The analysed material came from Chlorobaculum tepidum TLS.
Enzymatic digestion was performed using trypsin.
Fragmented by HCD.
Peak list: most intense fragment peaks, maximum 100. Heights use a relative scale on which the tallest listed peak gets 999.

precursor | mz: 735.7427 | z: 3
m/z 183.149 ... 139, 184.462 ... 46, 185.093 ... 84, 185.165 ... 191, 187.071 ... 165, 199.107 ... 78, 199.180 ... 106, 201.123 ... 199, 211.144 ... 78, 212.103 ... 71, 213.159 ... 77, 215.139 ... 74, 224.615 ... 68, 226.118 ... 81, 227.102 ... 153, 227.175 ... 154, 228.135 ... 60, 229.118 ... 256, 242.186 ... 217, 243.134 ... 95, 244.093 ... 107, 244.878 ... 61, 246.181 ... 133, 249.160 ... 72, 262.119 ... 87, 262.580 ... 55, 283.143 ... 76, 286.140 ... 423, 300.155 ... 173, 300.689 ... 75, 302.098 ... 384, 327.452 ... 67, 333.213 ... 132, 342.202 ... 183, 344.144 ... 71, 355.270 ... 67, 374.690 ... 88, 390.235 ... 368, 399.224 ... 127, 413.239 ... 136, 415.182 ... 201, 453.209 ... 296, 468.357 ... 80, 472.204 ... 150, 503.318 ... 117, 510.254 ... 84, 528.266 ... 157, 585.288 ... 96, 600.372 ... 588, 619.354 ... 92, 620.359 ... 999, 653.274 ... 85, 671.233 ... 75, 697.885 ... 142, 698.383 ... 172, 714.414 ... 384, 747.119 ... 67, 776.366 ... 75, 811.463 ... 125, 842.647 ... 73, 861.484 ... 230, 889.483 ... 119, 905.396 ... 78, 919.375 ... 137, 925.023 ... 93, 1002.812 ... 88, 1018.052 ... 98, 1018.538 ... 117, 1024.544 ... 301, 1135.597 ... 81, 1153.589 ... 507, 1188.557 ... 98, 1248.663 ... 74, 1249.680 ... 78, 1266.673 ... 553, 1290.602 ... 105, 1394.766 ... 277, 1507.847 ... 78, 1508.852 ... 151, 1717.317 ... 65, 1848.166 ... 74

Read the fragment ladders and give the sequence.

For precursor m/z 735.7427 and charge 3+: neutral mass 2204.206 Da.

We read the y series from the C-terminus, starting from water plus a proton (19.018):
y2 246.181: +227.163 = maybe K + V; order not shown
y3 333.213: +87.032 = S
y4 390.235: +57.022 = G
y5 503.318: +113.083 = L/I
y6 600.372: +97.054 = P
y7 714.414: +114.042 = N
y8 861.484: +147.070 = F
y9 1024.544: +163.060 = Y
y10 1153.589: +129.045 = E
y11 1266.673: +113.084 = L/I
y12 1394.766: +128.093 = K
y13 1507.847: +113.081 = L/I
Subtracting the last y ion from MH+: 697.37 = an unread stretch

The b series goes from the N-terminus, and its starting value is a proton (1.007):
b ion 286.140: +285.133 = maybe E + R, or V + W; order not shown
b ion 472.204: +186.064 = maybe W, or A + D, or E + G; order not shown
b ion 585.288: +113.084 = L/I
b ion 811.463: +226.175 = perhaps L/I + L/I

b 585.288 plus y 1507.847 differs from the neutral mass plus two protons by 113.09 = L/I

From these steps alone: [285.133 Da][186.064 Da]LLLKLEYFNPLGS[227.163 Da]. Each L may be isoleucine.

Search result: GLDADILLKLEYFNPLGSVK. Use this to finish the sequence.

285.133 = GLD (calculated 285.132)
186.064 = AD (calculated 186.064)
227.163 = VK (calculated 227.163)
The peptide's calculated mass is 2204.209 Da.

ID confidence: near certain
Marked peaks: 246.181 [y2] | 333.213 [y3] | 390.235 [y4] | 503.318 [y5] | 600.372 [y6] | 300.689 [y6 2+] | 714.414 [y7] | 861.484 [y8] | 1024.544 [y9] | 1153.589 [y10] | 1266.673 [y11] | 1394.766 [y12] | 697.885 [y12 2+] | 1507.847 [y13] | 925.023 [y16 2+] | 1018.052 [y18 2+] | 286.140 [b3] | 472.204 [b5] | 585.288 [b6] | 811.463 [b8] | 1248.663 [y11-H2O] | 183.149 [int. PL-CO] | 187.071 [int. DA] | 199.180 [int. IL-CO] | 201.123 [int. LD-CO] | 211.144 [int. PL] | 212.103 [int. NP] | 215.139 [int. LE-CO] | 227.175 [int. IL] | 229.118 [int. LD] | 242.186 [int. LK] | 243.134 [int. LE] | 262.119 [int. FN] | 300.155 [int. LDA] | 302.098 [int. DAD] | 342.202 [int. DIL] | 355.270 [int. LLK] | 413.239 [int. ADIL] | 415.182 [int. LDAD] | 468.357 [int. ILLK] | 698.383 [y12 2+ isotope]